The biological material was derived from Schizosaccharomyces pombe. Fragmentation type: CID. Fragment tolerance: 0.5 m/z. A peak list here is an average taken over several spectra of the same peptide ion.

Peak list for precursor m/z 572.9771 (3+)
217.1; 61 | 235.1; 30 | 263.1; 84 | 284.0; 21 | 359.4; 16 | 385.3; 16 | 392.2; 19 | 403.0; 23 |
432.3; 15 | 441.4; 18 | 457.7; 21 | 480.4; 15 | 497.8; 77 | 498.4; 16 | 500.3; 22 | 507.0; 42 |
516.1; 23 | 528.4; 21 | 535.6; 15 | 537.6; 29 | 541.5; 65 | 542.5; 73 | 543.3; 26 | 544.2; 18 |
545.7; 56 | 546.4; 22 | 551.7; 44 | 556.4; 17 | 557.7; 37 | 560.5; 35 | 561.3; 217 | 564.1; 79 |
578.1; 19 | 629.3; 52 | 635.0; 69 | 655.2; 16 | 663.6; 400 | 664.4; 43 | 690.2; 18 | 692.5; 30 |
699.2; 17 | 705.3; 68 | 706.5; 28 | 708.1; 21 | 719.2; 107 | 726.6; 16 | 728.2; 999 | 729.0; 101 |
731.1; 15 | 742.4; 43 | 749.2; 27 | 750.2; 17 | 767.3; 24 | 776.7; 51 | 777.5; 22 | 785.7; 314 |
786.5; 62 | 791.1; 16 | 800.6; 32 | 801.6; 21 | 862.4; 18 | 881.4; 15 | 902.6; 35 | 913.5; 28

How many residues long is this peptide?
16 residues.

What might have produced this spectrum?
- FDEGNAAVLTKPDVIK - 99%

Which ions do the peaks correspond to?
| m/z | ion |
|---|---|
| 235.1 | a2 |
| 263.1 | b2 |
| 507.0 | y9(2+) |
| 542.5 | y10(2+) |
| 635.0 | y12(2+) |
| 663.6 | y13(2+) |
| 705.3 | b7 |
| 719.2 | y14-18(2+) |
| 728.2 | y14(2+) |
| 785.7 | y15(2+) |
| 800.6 | y7 |
| 801.6 | y7 13C |
| 913.5 | y8 |